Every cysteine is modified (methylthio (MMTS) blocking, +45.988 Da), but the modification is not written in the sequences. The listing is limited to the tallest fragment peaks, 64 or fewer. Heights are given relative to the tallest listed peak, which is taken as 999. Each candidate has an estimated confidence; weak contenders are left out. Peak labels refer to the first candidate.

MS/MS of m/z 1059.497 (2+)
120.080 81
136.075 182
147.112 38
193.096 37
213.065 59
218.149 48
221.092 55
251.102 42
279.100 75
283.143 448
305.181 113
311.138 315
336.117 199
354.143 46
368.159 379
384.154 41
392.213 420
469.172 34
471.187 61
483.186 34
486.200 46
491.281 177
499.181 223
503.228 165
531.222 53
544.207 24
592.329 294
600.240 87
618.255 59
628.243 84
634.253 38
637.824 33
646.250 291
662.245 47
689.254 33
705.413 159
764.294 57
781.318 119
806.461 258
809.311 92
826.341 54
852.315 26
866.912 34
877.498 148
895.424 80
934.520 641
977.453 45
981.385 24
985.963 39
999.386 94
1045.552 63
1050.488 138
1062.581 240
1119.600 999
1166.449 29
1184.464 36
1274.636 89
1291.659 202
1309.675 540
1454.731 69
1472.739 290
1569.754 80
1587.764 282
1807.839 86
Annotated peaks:
mz,ion
147.112,y1 +K
218.149,y2 +A
305.181,y3 +S
392.213,y4 +S
491.281,y5 +V
592.329,y6 +T
705.413,y7 +L
806.461,y8 +T
1050.488,p-H2O++
120.080,immonium F
136.075,immonium Y
Proposed sequence: GHYFDYWGQGTTLTVSSAK, 75%; something else, 25%

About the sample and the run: The proteins underwent trypsin digestion. Measured on LTQ Orbitrap Elite.